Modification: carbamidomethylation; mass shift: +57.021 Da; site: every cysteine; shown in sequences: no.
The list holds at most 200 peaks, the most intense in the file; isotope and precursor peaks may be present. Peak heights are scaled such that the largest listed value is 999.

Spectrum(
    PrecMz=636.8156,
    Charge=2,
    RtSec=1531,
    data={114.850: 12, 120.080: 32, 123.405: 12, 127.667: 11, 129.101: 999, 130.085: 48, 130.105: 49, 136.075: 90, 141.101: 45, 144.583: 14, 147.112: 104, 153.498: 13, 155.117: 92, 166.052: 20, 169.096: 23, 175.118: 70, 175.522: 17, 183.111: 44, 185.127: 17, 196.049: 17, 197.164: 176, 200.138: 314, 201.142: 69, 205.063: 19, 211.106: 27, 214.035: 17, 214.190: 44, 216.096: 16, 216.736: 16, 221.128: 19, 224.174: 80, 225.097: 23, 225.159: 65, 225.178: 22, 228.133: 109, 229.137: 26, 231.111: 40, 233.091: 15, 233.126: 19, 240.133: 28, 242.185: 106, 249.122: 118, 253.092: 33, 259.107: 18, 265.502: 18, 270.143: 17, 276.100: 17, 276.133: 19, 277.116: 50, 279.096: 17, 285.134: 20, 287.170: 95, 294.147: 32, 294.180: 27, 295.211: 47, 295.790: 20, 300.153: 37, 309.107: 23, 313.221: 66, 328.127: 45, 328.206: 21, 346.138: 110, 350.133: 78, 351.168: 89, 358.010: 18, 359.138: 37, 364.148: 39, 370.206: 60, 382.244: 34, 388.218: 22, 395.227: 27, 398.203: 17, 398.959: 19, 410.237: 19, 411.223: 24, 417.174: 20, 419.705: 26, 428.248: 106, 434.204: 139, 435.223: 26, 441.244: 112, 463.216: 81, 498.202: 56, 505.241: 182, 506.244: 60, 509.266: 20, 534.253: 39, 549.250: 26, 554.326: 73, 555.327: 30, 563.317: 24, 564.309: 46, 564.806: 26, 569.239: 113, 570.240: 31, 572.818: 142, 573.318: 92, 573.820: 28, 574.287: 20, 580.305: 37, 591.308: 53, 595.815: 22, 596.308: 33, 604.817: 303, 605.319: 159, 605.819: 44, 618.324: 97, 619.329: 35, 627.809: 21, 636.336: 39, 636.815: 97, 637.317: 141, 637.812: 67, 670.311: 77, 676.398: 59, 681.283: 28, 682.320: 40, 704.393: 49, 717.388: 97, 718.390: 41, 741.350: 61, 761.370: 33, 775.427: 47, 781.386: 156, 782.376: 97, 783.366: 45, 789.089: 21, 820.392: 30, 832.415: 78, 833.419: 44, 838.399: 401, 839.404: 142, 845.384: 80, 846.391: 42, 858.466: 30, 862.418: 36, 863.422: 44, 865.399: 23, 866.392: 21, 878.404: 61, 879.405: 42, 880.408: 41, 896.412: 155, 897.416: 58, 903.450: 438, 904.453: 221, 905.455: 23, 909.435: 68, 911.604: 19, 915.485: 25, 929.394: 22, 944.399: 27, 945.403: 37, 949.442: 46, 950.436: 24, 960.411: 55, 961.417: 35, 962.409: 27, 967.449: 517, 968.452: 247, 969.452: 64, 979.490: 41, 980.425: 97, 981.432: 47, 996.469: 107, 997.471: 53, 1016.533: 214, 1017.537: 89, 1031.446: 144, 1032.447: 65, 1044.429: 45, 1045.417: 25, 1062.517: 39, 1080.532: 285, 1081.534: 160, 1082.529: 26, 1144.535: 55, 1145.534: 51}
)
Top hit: KLADYIAM[Oxidation]GM[Oxidation]K (prob. 0.99)
Chemical formula: C55H93N13O17S2
Intensity explained: 50%
From protein: Glutamine synthetase, catalytic region (Fjoh_2345, A5FHE2)
Protein's organism: Flavobacterium johnsoniae
Residues whose order the peaks leave open: none
What each peak is:
  129.101 y1-H2O
  967.449 y9-CH4SO
  604.817 p-CH4SO²⁺
  1080.532 y10-CH4SO
  968.452 y9-CH4SO 13C
  505.241 y5-CH4SO
  1081.534 y10-CH4SO 13C
  605.319 p-CH4SO²⁺ 13C
  781.386 y7-CH4SO
  896.412 y8-CH4SO
  1031.446 y9
  637.317 p²⁺ 13C
  434.204 y4-CH4SO
  569.239 y5
  428.248 b4
  242.185 b2
  147.112 y1
  636.815 p²⁺
  618.324 y6-CH4SO
  287.170 y3-CH4SO
  136.075 imm Y
  351.168 y3
  845.384 y7
  224.174 b2-H2O
  637.812 p²⁺ 13C2
  313.221 b3
  1032.447 y9 13C
  225.159 b2-NH3
  969.452 y9-CH4SO 13C2
  506.244 y5-CH4SO 13C
  676.398 a6
  897.416 y8-CH4SO 13C
  498.202 y4
  960.411 y8
  1144.535 y10
  591.308 b5
  1145.534 y10 13C
  704.393 b6
  130.105 y1-H2O 13C
  130.085 y1-NH3
  295.211 b3-H2O
  775.427 b7
  214.190 a2
  605.819 p-CH4SO²⁺ 13C2
  846.391 y7 13C
  979.490 b9
  682.320 y6
  1062.517 b10-CH4SO
  619.329 y6-CH4SO 13C
  961.417 y8 13C
  294.147 y2
  570.240 y5 13C
  858.466 b8-CH4SO
  1082.529 y10-CH4SO 13C2
  915.485 b9-CH4SO
  563.317 a5
  411.223 b4-NH3
  225.178 b2-H2O 13C
  388.218 b7²⁺
  627.809 p-H2O²⁺
  574.287 b5-NH3
  410.237 b4-H2O

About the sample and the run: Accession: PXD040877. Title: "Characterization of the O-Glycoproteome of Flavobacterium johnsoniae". Organism of origin: Flavobacterium johnsoniae UW101. The study characterises the O-glycoproteome of the gliding Bacteroidota bacterium Flavobacterium johnsoniae, identifying glycosylation sites and the major glycan structure. Cells were fractionated into membrane (cell envelope), soluble and culture fluid fractions. Each fraction was separated by SDS-PAGE into 12 bands and analysed. Sample details: strain: UW101; material: soluble fraction; extract: SDS-PAGE gel bands, trypsin digest. Digestion was done with trypsin. For these measurements the instrument was Orbitrap Fusion Lumos.